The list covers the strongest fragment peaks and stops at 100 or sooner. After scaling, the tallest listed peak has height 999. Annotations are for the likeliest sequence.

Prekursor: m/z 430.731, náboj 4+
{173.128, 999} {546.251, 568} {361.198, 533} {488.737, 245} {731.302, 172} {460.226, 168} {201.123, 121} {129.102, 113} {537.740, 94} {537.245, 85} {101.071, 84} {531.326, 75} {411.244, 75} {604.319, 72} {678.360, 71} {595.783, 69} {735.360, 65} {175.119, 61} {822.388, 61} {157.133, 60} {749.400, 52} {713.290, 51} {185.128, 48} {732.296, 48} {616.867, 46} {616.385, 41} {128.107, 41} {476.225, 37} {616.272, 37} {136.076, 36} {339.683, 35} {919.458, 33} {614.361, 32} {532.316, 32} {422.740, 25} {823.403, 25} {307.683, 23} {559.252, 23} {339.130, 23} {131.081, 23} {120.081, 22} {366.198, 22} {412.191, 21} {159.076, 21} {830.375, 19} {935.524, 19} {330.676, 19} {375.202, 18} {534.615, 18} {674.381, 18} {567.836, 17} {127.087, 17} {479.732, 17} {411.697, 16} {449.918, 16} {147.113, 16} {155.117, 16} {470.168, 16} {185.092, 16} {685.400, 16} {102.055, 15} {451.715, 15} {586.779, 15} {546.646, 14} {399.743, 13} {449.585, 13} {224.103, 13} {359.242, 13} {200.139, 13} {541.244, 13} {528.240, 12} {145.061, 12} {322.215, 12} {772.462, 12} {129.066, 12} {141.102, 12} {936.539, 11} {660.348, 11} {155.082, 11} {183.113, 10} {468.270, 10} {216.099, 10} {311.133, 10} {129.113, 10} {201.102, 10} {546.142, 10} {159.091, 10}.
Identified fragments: imm(E) 102.055; imm(R) 129.113; imm(Y) 136.076; y1 175.119; y3-NH3 2+ 200.139; b2 216.099; y5 2+ 322.215; y10 3+ 411.244; y11 3+ 449.585; y11 3+ isotope 449.918; y7 2+ 468.270; y8 2+ 532.316; y9 2+ 567.836; b11-H2O 2+ 586.779; b11 2+ 595.783; y6 772.462; y7 935.524
Candidate sequences: {"TNSADPAKYELNLKR": "90%"}
Modified residues: none; Formula: C74H122N22O25; Monoisotopic mass: 1718.8951 Da; Intensity explained: 8%; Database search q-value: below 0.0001; Taxon: Bacteroides intestinalis; Neutral mass: 1718.895 Da

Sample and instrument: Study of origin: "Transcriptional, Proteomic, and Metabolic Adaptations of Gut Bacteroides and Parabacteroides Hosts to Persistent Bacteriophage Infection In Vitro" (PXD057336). Digestion was done with trypsin. Instrument used: Orbitrap Exploris 480. Fragmentation used: HCD.